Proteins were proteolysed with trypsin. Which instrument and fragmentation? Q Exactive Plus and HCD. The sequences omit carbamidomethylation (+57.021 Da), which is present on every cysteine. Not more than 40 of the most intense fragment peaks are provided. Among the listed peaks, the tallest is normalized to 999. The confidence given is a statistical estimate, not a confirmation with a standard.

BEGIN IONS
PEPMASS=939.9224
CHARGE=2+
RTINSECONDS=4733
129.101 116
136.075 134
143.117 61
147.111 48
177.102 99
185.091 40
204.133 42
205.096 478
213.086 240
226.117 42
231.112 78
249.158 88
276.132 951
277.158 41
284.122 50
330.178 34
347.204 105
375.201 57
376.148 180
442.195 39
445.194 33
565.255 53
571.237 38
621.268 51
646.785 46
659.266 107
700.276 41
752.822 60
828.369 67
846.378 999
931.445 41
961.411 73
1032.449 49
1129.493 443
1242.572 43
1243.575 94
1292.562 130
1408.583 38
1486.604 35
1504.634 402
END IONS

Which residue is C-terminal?
That is lysine (K).

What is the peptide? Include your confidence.
1. GFAVPDYPADPQTDEEK, near certain, 99%

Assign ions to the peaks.
846.378	y7
276.132	b3
205.096	b2
1129.493	y10
1504.634	y13
213.086	internal-PD
376.148	internal-PDY
136.075	imm. Y
1292.562	y11
129.101	y1-H2O
659.266	internal-PDYPAD
347.204	a4
177.102	a2
961.411	y8
828.369	y7-H2O
752.822	y13++
375.201	b4
565.255	y10++
621.268	y5
284.122	internal-PAD
1032.449	y9
147.111	y1
646.785	y11++
226.117	internal-PQ
700.276	internal-PQTDEE
185.091	internal-PD-CO
571.237	internal-PQTDE
1486.604	y13-H2O

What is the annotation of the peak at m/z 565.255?
The peak at m/z 565.255 belongs to y10++, i.e. the last 10 residues (PADPQTDEEK), charge 2+.